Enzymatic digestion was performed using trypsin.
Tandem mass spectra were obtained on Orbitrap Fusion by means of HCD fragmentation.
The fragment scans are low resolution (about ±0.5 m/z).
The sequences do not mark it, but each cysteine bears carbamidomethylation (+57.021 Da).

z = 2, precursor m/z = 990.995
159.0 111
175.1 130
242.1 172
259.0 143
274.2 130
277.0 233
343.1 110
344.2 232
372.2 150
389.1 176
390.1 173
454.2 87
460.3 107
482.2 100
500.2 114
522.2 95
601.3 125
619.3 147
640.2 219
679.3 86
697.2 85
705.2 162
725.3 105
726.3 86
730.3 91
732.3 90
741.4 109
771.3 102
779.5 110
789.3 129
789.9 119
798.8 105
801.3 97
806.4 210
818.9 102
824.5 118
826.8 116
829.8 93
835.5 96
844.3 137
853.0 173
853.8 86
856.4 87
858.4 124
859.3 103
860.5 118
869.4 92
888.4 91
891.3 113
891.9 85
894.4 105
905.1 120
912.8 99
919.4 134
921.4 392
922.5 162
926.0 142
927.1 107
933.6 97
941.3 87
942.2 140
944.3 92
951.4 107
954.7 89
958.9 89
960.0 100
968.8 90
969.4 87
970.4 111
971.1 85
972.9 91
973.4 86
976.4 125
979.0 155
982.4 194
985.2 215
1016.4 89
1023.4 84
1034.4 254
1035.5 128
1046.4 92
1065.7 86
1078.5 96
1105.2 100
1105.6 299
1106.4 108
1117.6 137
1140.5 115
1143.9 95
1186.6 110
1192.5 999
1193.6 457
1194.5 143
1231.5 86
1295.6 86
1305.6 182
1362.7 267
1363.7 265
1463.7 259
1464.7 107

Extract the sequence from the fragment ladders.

The precursor has m/z 990.995 and charge 2+, which gives a neutral mass of 1979.975 Da.

y ladder from the C-terminus, baseline water + proton = 19.018:
y1 175.1: +156.1 = R
y2 274.2: +99.1 = V
y? 460.3: +186.1 = a gap that may be W, or A + D, or E + G, or S + V (this step gives no order)
y? 705.2: +244.9 = a gap that may be M + N (this step gives no order)
y? 806.4: +101.2 = T
y? 921.4: +115.0 = D
y? 1034.4: +113.0 = L/I
y? 1105.6: +71.2 = A
y? 1192.5: +86.9 = S
y? 1305.6: +113.1 = L/I
y? 1362.7: +57.1 = G
y? 1463.7: +101.0 = T
Going from the last y ion to the whole peptide (MH+): 517.3 = a gap (residues unknown)

Reading the b ions from the N-terminus, with a proton (1.007) as the start:
b2 277.0: +276.0 = a gap that may be E + F, or E + M(+15.99), or L/I + Y (this step gives no order)
b3 390.1: +113.1 = L/I
b5 619.3: +229.2 = a gap that may be D + N, or K/Q + T (this step gives no order)
b7 789.3: +170.0 = a gap that may be A + V, or G + L/I (this step gives no order)

Between the cleavages of b 390.1 and y 1463.7, by the precursor mass: 128.2 = K/Q

So far the sequence reads {276.0}L(K/Q)TGLSALDT{244.9}{186.1}VR, with masses in place of the unread parts. Any L could be I.

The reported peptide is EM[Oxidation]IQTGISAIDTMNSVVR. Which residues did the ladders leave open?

- EM[Oxidation]: calculated 276.078, observed 276.0
- MN: calculated 245.083, observed 244.9
- SV: calculated 186.100, observed 186.1
Whole peptide: calculated 1979.966 Da, measured 1979.975.

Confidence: 0.99
Matched peaks:
175.1: y1
259.0: b2-H2O
274.2: y2
277.0: b2
372.2: b3-H2O
390.1: b3
460.3: y4
500.2: b4-H2O
601.3: b5-H2O
619.3: b5
705.2: y6
732.3: y14²⁺
771.3: b7-H2O
789.3: b7
806.4: y7
853.0: y16²⁺
858.4: b8-H2O
921.4: y8
922.5: y8 13C
1034.4: y9
1035.5: y9 13C
1105.6: y10
1106.4: y10 13C
1192.5: y11
1193.6: y11 13C
1305.6: y12
1362.7: y13
1363.7: y13 13C
1463.7: y14
1464.7: y14 13C